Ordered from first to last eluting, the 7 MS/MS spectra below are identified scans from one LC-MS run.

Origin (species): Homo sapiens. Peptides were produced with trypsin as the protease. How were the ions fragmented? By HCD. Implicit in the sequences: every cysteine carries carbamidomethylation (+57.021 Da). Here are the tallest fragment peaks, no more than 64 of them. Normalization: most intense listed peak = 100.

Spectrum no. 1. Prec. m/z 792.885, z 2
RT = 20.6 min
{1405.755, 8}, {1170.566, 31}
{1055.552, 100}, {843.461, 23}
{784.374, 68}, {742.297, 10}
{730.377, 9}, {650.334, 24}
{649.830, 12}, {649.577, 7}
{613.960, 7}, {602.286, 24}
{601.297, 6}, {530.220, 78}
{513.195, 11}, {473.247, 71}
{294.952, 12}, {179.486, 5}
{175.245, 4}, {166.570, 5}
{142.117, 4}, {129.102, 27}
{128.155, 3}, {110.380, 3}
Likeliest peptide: NGDKDPDLKEPSNR [99%]
Chemical formula: C64H105N21O26; Bonds covered: 7 of 13; Order not shown by the fragments: N1-D3, P6-D7, P11-R14
Peak assignments:
| m/z | ion |
|---|---|
| 473.25 | y_4 |
| 513.20 | b_5-NH3 |
| 530.22 | b_5 |
| 602.29 | y_5 |
| 649.83 | y_11++ |
| 730.38 | y_6 |
| 742.30 | b_7 |
| 784.37 | prec-NH3++ |
| 843.46 | y_7 |
| 1055.55 | y_9 |
| 1170.57 | y_10 |

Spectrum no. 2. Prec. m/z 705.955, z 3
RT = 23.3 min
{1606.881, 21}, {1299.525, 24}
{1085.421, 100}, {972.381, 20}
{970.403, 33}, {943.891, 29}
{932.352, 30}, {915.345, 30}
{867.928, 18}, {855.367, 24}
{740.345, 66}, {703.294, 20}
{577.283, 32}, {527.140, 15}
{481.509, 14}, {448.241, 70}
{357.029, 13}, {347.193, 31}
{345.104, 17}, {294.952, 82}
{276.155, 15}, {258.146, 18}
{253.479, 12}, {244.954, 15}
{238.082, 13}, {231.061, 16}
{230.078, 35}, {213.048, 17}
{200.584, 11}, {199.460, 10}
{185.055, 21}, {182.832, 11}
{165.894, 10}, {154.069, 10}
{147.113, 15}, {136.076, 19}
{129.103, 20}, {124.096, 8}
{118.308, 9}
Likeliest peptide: DNDTENKDVDDDYETAEK [99%]
Chemical formula: C84H126N22O42; Bonds covered: 13 of 17; Order not shown by the fragments: D1-N2, T4-K7
Peak assignments:
| m/z | ion |
|---|---|
| 129.10 | y_1-H2O |
| 136.08 | Y immonium |
| 147.11 | y_1 |
| 213.05 | b_2-NH3 |
| 230.08 | b_2 |
| 231.06 | int. DD |
| 258.15 | y_2-H2O |
| 276.16 | y_2 |
| 345.10 | b_3 |
| 347.19 | y_3 |
| 448.24 | y_4 |
| 577.28 | y_5 |
| 740.35 | y_6 |
| 855.37 | y_7 |
| 932.35 | b_8 |
| 943.89 | y_16++ |
| 970.40 | y_8 |
| 1085.42 | y_9 |
| 1299.53 | y_11 |

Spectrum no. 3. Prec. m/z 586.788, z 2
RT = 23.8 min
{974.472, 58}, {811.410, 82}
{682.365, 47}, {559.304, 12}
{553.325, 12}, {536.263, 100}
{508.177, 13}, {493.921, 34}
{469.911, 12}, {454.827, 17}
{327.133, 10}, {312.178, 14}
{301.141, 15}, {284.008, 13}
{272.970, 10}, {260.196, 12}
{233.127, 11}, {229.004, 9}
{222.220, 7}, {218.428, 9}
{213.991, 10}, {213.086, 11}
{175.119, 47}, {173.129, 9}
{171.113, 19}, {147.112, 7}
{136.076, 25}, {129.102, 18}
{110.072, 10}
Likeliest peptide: TPYEEQLHR [99%]
Chemical formula: C51H77N15O17; Bonds covered: 7 of 8; Order not shown by the fragments: Q6-L7
Peak assignments:
| m/z | ion |
|---|---|
| 110.07 | H immonium |
| 136.08 | Y immonium |
| 171.11 | a_2 |
| 175.12 | y_1 |
| 312.18 | y_2 |
| 536.26 | y_8++ |
| 553.33 | y_4 |
| 682.37 | y_5 |
| 811.41 | y_6 |
| 974.47 | y_7 |

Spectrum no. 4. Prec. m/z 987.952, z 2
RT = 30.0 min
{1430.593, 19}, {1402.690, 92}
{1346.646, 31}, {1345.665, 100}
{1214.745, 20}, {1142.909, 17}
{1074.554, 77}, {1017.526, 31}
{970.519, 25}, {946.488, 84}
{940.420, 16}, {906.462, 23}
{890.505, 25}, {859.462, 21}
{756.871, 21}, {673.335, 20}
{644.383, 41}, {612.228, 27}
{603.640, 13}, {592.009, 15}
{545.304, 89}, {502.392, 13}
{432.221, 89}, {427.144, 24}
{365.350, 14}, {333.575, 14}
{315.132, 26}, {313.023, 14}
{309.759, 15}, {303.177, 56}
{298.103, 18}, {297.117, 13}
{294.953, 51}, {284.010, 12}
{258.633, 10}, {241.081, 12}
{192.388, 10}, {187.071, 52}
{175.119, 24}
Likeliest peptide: EEGEQGPSSGASSQVLEQR [99%]
Chemical formula: C78H127N25O35; Bonds covered: 11 of 18; Order not shown by the fragments: E1-Q5, P7-S9, S13-Q14
Peak assignments:
| m/z | ion |
|---|---|
| 175.12 | y_1 |
| 187.07 | int. EG |
| 241.08 | b_2-H2O |
| 297.12 | int. GEQ-H2O |
| 298.10 | b_3-H2O |
| 303.18 | y_2 |
| 315.13 | int. GEQ |
| 427.14 | b_4-H2O |
| 432.22 | y_3 |
| 545.30 | y_4 |
| 612.23 | b_6-H2O |
| 644.38 | y_5 |
| 673.34 | y_13++ |
| 756.87 | y_15-H2O++ |
| 859.46 | y_7 |
| 946.49 | y_8 |
| 1017.53 | y_9 |
| 1074.55 | y_10 |
| 1345.67 | y_13 |
| 1402.69 | y_14 |
| 1430.59 | b_15 |

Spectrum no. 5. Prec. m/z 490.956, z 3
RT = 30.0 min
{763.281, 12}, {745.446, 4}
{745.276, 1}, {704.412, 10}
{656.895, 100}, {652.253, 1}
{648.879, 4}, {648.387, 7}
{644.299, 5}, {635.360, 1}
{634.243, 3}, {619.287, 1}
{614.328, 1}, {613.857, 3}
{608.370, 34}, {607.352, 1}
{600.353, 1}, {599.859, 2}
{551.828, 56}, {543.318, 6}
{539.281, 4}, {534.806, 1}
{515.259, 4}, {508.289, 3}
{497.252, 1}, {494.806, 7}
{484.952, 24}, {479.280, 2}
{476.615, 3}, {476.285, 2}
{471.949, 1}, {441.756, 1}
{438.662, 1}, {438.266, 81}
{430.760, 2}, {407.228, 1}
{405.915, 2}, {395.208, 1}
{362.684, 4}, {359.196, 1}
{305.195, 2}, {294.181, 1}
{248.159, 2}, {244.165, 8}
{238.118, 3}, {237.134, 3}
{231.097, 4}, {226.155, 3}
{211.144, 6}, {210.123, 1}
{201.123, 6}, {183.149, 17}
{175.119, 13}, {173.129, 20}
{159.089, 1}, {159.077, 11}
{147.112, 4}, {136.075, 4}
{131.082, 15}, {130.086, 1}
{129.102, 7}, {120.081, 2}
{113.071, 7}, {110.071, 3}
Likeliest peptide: GTPINKRPVLGYR [99%]
Chemical formula: C66H111N21O17; Bonds covered: 11 of 12; Order not shown by the fragments: G11-Y12
Peak assignments:
| m/z | ion |
|---|---|
| 131.08 | a_2 |
| 136.08 | Y immonium |
| 159.08 | b_2 |
| 175.12 | y_1 |
| 183.15 | int. PI-CO |
| 211.14 | int. PI |
| 238.12 | b_3-H2O |
| 395.21 | y_3 |
| 405.92 | y_10+++ |
| 430.76 | y_7++ |
| 438.27 | y_11+++ |
| 471.95 | y_12+++ |
| 484.95 | prec-H2O+++ |
| 494.81 | y_8++ |
| 508.29 | y_4 |
| 543.32 | y_9-NH3++ |
| 551.83 | y_9++ |
| 599.86 | y_10-NH3++ |
| 607.35 | y_5 |
| 608.37 | y_10++ |
| 648.39 | y_11-NH3++ |
| 648.88 | b_12++ |
| 656.90 | y_11++ |
| 704.41 | y_6 |

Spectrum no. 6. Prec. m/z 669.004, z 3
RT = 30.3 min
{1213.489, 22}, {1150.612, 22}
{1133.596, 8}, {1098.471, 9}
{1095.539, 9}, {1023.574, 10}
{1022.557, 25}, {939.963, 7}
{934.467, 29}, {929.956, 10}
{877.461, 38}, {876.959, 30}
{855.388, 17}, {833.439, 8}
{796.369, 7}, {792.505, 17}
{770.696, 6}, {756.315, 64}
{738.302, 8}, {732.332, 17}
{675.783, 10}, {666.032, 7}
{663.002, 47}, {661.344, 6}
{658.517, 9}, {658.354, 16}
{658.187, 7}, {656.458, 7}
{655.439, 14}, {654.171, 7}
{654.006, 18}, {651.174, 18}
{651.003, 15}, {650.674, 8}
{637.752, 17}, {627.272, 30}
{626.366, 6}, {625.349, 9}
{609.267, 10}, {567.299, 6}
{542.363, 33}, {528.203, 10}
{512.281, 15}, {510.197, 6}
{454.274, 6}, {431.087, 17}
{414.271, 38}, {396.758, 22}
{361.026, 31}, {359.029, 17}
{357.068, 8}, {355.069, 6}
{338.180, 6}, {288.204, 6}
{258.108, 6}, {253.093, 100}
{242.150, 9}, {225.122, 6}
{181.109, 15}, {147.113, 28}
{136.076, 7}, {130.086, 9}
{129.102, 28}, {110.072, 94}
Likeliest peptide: HDSSTVEVQDDHIKGPLK [99%]
Chemical formula: C85H137N25O31; Bonds covered: 14 of 17; Order not shown by the fragments: S4-T5, G15-L17
Peak assignments:
| m/z | ion |
|---|---|
| 110.07 | H immonium |
| 129.10 | y_1-H2O |
| 130.09 | y_1-NH3 |
| 147.11 | y_1 |
| 253.09 | b_2 |
| 396.76 | y_7++ |
| 414.27 | y_4 |
| 454.27 | y_8++ |
| 510.20 | b_5-H2O |
| 528.20 | b_5 |
| 542.36 | y_5 |
| 567.30 | y_10-NH3++ |
| 609.27 | b_6-H2O |
| 625.35 | y_11++ |
| 627.27 | b_6 |
| 655.44 | y_6 |
| 663.00 | prec-H2O+++ |
| 675.78 | b_12++ |
| 732.33 | b_13++ |
| 738.30 | b_7-H2O |
| 756.32 | b_7 |
| 792.51 | y_7 |
| 796.37 | b_14++ |
| 833.44 | y_15++ |
| 855.39 | b_8 |
| 876.96 | y_16++ |
| 877.46 | y_16++ isotope |
| 929.96 | b_17++ |
| 934.47 | y_17++ |
| 1022.56 | y_9 |
| 1098.47 | b_10 |
| 1133.60 | y_10-NH3 |
| 1150.61 | y_10 |
| 1213.49 | b_11 |

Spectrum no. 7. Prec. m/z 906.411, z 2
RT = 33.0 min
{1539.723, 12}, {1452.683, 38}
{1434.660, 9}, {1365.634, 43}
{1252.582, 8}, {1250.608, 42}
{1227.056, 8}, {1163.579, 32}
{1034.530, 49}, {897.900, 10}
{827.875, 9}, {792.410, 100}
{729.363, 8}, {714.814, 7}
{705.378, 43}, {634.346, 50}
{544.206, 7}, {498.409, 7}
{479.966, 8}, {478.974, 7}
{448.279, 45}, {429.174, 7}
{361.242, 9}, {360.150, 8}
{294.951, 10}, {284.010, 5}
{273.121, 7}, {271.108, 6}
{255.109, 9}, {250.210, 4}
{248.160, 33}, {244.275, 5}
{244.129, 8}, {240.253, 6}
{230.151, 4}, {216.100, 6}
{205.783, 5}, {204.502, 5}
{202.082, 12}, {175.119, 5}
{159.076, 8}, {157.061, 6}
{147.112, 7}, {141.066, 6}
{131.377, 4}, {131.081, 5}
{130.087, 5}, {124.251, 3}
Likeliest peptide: GTNSSDSEELSAGESITK [99%]
Chemical formula: C71H118N20O35; Bonds covered: 14 of 17; Order not shown by the fragments: G1-T2, E9-L10, G13-E14
Peak assignments:
| m/z | ion |
|---|---|
| 130.09 | y_1-NH3 |
| 131.08 | a_2 |
| 141.07 | b_2-H2O |
| 147.11 | y_1 |
| 159.08 | b_2 |
| 202.08 | int. NS |
| 216.10 | int. TN |
| 230.15 | y_2-H2O |
| 248.16 | y_2 |
| 255.11 | b_3-H2O |
| 273.12 | b_3 |
| 360.15 | b_4 |
| 361.24 | y_3 |
| 429.17 | b_5-H2O |
| 448.28 | y_4 |
| 544.21 | b_6-H2O |
| 634.35 | y_6 |
| 705.38 | y_7 |
| 792.41 | y_8 |
| 897.90 | prec-NH3++ |
| 1034.53 | y_10 |
| 1163.58 | y_11 |
| 1250.61 | y_12 |
| 1365.63 | y_13 |
| 1434.66 | y_14-H2O |
| 1452.68 | y_14 |
| 1539.72 | y_15 |